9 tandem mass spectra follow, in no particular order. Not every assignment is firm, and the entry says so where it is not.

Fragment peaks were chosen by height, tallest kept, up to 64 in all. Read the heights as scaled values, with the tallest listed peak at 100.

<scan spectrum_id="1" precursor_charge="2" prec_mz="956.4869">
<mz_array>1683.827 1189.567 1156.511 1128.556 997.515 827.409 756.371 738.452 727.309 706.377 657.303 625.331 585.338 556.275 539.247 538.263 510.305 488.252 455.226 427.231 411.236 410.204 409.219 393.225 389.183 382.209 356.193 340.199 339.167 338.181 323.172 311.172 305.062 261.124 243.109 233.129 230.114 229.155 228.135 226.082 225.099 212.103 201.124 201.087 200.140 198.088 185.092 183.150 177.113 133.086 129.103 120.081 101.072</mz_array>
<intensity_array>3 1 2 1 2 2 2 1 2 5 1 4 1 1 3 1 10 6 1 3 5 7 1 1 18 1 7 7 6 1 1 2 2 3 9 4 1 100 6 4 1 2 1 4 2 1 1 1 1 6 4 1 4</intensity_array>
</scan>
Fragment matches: y2 (229.155) | y7 (738.452) | b2 (243.109) | b3 (356.193) | b4 (427.231) | b5 (556.275) | b16 (1683.827) | b2-H2O (225.099) | b2-NH3 (226.082) | b3-H2O (338.181) | b3-NH3 (339.167) | b4-H2O (409.219) | b4-NH3 (410.204) | b5-H2O (538.263) | b5-NH3 (539.247) | b7-NH3 (727.309) | b11-H2O (1156.511) | a1 (101.072) | int KA (200.140) | int AE (201.087) | int PN (212.103) | int NL (228.135) | int PNK (340.199) | int PNKA (411.236) | int DPNK (455.226) | int PNKAV (510.305)
Proposed peptides:
- QNLAEMGLAMDPNKAVPL	fairly high
Theoretical neutral mass: 1910.9594 Da
Intensity explained: 72%
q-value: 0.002

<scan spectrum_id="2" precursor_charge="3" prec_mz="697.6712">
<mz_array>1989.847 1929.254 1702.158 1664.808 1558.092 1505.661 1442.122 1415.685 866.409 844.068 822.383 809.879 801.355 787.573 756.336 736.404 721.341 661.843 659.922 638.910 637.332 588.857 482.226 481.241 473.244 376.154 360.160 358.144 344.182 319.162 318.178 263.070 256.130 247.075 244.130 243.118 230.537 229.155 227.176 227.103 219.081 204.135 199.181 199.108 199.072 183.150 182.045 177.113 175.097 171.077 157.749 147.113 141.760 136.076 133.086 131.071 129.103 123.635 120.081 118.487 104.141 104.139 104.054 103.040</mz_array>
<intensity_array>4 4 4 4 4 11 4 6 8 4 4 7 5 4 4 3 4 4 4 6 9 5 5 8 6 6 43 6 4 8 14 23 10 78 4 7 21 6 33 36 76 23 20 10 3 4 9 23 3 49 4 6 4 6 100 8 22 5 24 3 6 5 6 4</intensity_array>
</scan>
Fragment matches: y1 (147.113) | y2 (204.135) | y3 (318.178) | y4 (481.241) | y6 (637.332) | y7 (736.404) | y15²⁺ (809.879) | b2 (247.075) | b3 (360.160) | b4 (473.244) | y1-H2O (129.103) | a2 (219.081) | int VGS (244.130) | imm(M) (104.054) | imm(Y) (136.076)
Proposed peptides:
- DMIILPEMVGSM(+15.99)VGVYNGK with a sodium ion in place of a proton (+21.982 Da) (unlocalised)	medium
- DMIILPEM(+15.99)VGSMVGVYNGK + a sodium ion in place of a proton (+21.982 Da) (site open)	very low

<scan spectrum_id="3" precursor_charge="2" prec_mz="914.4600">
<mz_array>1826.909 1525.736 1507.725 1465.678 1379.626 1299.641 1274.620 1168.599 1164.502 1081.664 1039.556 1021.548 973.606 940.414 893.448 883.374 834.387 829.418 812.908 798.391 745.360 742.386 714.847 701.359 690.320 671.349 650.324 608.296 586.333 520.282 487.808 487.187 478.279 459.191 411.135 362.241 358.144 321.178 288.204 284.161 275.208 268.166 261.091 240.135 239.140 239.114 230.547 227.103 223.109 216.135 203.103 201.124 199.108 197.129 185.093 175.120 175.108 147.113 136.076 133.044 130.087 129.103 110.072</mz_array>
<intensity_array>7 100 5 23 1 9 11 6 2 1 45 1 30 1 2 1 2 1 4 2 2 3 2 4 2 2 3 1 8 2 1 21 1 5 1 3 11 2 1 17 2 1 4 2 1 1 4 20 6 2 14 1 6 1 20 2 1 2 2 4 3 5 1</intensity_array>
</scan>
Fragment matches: y1 (147.113) | y2 (275.208) | y3 (362.241) | y5 (586.333) | y6 (701.359) | y7 (829.418) | y9 (1039.556) | y9²⁺ (520.282) | y10 (1168.599) | y11 (1299.641) | y11²⁺ (650.324) | y12²⁺ (714.847) | y13 (1525.736) | y14²⁺ (812.908) | b2 (203.103) | b13 (1465.678) | y1-H2O (129.103) | y1-NH3 (130.087) | y9-H2O (1021.548) | y13-H2O (1507.725) | b2-H2O (185.093) | b3-H2O (284.161) | a2 (175.108) | prec (1826.909) | int VP (197.129) | int PE-CO (199.108) | int TV (201.124) | int SK (216.135) | int PE (227.103) | int EM (261.091) | int PEM (358.144) | int PEME (487.187) | imm(H) (110.072)
Proposed peptides:
- TTVPEMEPLQDSHSKK selected as M+1	fairly high
Theoretical neutral mass: 1825.8880 Da
Intensity explained: 78%
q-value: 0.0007

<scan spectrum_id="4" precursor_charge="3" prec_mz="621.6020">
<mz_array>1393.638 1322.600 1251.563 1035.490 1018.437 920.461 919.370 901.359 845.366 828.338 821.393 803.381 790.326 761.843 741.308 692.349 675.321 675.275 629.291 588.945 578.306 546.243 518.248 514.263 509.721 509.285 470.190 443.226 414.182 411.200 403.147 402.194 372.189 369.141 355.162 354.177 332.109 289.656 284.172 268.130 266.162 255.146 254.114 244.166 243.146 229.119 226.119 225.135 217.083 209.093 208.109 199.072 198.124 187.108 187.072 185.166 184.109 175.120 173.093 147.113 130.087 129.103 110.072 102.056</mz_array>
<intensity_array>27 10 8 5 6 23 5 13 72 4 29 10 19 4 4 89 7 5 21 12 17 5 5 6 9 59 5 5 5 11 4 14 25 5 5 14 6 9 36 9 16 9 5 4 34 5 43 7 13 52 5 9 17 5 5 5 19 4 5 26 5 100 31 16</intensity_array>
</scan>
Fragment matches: y1 (147.113) | y2 (284.172) | y4 (509.285) | y4²⁺ (255.146) | y6 (790.326) | y7 (919.370) | y8 (1018.437) | y8²⁺ (509.721) | y11²⁺ (675.275) | b2 (243.146) | b3 (372.189) | b4 (443.226) | b5 (514.263) | b6 (629.291) | b8 (845.366) | y1-H2O (129.103) | y1-NH3 (130.087) | y2-H2O (266.162) | y5-H3PO4 (578.306) | y5-H3PO4²⁺ (289.656) | y6-H3PO4 (692.349) | y7-H3PO4 (821.393) | y7-H2O (901.359) | y7-H3PO4²⁺ (411.200) | y8-H3PO4 (920.461) | y9-H3PO4 (1035.490) | y9-H3PO4²⁺ (518.248) | y11-H3PO4 (1251.563) | y12-H3PO4 (1322.600) | y13-H3PO4 (1393.638) | y14-H3PO4²⁺ (761.843) | b2-H2O (225.135) | b2-NH3 (226.119) | b3-H2O (354.177) | b3-NH3 (355.162) | b8-NH3 (828.338) | b8-H2O²⁺ (414.182) | prec-H3PO4³⁺ (588.945) | int AD (187.072) | int DT-H2O (199.072) | int DT (217.083) | int VE (229.119) | int DTD (332.109) | int ADTD (403.147) | imm(E) (102.056) | imm(H) (110.072)
Proposed peptides:
- NKEAADTDVENS(+79.97)PQHK	high
Theoretical neutral mass: 1861.7844 Da
Intensity explained: 83%
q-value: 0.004

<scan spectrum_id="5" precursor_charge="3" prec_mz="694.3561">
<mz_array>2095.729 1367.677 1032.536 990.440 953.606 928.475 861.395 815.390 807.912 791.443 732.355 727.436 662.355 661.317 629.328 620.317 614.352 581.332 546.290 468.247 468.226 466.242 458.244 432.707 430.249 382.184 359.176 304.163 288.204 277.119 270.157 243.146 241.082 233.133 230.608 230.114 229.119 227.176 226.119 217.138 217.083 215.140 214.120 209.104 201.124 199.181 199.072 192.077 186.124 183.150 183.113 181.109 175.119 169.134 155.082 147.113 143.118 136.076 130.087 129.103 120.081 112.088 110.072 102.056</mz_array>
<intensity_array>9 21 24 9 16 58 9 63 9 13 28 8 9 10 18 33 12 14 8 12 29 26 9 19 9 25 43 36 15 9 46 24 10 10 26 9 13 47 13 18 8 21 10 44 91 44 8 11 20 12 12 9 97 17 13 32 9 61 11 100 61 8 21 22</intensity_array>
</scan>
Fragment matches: y1 (147.113) | y10 (1032.536) | y16²⁺ (807.912) | b2 (209.104) | b5 (466.242) | b7 (620.317) | b9²⁺ (432.707) | b10²⁺ (468.226) | y1-H2O (129.103) | y1-NH3 (130.087) | a2 (181.109) | imm(H) (110.072)
Proposed peptides:
- AHSGLPGPM(+15.99)ALGNDLADKATK selected as M+1	fairly high
Theoretical neutral mass: 2079.0419 Da
Intensity explained: 23%
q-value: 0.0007

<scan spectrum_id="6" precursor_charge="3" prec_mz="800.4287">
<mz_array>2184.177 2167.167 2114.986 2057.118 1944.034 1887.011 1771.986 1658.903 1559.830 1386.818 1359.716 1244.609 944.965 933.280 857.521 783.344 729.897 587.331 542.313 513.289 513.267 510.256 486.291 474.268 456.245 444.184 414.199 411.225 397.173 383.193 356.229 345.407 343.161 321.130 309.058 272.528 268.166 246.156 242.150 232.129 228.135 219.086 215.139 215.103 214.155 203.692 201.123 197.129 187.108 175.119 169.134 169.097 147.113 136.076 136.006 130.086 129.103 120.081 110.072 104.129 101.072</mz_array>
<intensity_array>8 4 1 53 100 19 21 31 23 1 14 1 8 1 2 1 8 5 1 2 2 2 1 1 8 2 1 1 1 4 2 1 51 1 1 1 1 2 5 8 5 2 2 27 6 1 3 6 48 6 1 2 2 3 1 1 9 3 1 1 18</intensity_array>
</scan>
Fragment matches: y1 (175.119) | y7 (857.521) | y9²⁺ (587.331) | y11 (1359.716) | y12²⁺ (729.897) | y13 (1559.830) | y14 (1658.903) | y15 (1771.986) | y16 (1887.011) | y17 (1944.034) | y18 (2057.118) | b2 (215.103) | b3 (343.161) | b4 (456.245) | b5 (513.267) | y19-H2O (2167.167) | a2 (187.108) | int VT (201.123) | int QI-CO (214.155) | int VQ (228.135) | int QI (242.150) | int QIGD (414.199) | imm(Q) (101.072)
Proposed peptides:
- DVQIGDIVTVGEC(+57.02)RPLSK(+57.02)TVR	medium

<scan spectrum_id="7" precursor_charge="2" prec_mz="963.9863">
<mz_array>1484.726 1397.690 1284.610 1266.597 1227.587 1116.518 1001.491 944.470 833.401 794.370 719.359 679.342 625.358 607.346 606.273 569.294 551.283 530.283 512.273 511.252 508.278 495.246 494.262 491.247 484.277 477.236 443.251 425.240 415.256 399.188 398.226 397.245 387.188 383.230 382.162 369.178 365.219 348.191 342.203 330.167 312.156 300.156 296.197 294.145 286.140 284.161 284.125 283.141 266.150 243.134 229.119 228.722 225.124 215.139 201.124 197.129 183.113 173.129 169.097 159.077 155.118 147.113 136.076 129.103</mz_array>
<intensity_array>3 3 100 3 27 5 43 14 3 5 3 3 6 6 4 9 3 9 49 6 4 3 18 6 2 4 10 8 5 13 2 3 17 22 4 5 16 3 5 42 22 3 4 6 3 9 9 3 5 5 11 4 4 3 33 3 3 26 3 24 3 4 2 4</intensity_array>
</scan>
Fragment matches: y1 (147.113) | y4 (491.247) | y5 (606.273) | y6 (719.359) | y7 (833.401) | y9 (1001.491) | y10 (1116.518) | y12 (1284.610) | y13 (1397.690) | y14 (1484.726) | b2 (201.124) | b3 (330.167) | b4 (443.251) | b5 (530.283) | y1-H2O (129.103) | y3-NH3 (387.188) | y12-H2O (1266.597) | b2-H2O (183.113) | b3-H2O (312.156) | b4-H2O (425.240) | b5-H2O (512.273) | b6-H2O (625.358) | a2 (173.129) | a4 (415.256) | int PA (169.097) | int EL-CO (215.139) | int EL-H2O (225.124) | int VE (229.119) | int EL (243.134) | int PAN (283.141) | int PAD (284.125) | int VEL (342.203) | int PANLD (511.252)
Proposed peptides:
- TVELSIPADPANLDSE(+57.02)AK	medium

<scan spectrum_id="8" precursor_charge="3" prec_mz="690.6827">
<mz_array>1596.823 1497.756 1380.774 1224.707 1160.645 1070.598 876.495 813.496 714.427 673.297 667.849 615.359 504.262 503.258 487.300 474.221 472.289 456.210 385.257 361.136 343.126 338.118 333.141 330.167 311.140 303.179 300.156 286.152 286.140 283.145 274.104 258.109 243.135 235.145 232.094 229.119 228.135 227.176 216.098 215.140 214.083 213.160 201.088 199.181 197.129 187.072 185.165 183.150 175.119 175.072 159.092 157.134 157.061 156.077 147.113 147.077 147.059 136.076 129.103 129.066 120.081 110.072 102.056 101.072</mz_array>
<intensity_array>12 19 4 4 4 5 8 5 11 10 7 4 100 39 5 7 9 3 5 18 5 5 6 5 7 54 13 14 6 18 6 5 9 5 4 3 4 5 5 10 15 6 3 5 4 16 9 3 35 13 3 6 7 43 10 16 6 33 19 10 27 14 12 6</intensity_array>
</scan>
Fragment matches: y1 (175.119) | y3 (385.257) | y4 (472.289) | y7 (876.495) | y10 (1160.645) | y11²⁺ (667.849) | y12 (1497.756) | y13 (1596.823) | b2 (175.072) | b3 (232.094) | b4 (361.136) | b5 (474.221) | y4-NH3²⁺ (228.135) | b2-H2O (157.061) | b3-H2O (214.083) | b4-H2O (343.126) | b5-H2O (456.210) | a2 (147.077) | a4 (333.141) | int SGE (274.104) | int GEI (300.156) | imm(Q) (101.072) | imm(E) (102.056) | imm(F) (120.081) | imm(Y) (136.076)
Proposed peptides:
- SSGEIVYC(+71.04)GQVFEKSPLR	fairly high
Theoretical neutral mass: 2069.0252 Da
Intensity explained: 37%
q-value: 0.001

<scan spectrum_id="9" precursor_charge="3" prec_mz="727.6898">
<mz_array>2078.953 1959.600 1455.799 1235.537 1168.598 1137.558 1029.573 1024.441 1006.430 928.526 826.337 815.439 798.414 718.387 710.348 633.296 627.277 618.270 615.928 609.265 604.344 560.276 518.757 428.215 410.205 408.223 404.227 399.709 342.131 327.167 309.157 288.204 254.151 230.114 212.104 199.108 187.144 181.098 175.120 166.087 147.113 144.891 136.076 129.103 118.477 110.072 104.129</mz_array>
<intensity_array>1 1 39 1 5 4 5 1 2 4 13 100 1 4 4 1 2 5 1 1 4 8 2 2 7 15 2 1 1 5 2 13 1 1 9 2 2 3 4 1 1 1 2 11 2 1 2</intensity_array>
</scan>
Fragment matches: y1 (175.120) | y3 (404.227) | y5 (604.344) | y6 (718.387) | y7 (815.439) | y7²⁺ (408.223) | y8 (928.526) | y9 (1029.573) | b8 (826.337) | b10 (1024.441) | b12²⁺ (627.277) | y7-NH3 (798.414) | y7-NH3²⁺ (399.709) | b2-NH3 (199.108) | b10-H2O (1006.430) | b12-H2O (1235.537) | b12-H2O²⁺ (618.270) | int PN (212.104) | int TQ (230.114) | int PTQ-H2O (309.157) | int PTQ (327.167) | int PTQT (428.215)
Proposed peptides:
- KSTSSS(+79.97)PAPTQTLPNSITQR	low
- KSTSS(+79.97)SPAPTQTLPNSITQR	very low
- KSTS(+79.97)SSPAPTQTLPNSITQR	very low

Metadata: The sample was prepared from Mus musculus. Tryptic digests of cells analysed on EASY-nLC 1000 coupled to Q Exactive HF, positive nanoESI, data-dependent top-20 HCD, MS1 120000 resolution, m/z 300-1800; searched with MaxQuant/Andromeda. Peptides were produced with trypsin as the protease. The instrument used was Q Exactive HF. The peak lists were processed by MaxQuant, which moves fragments of known charge to their 1+ m/z.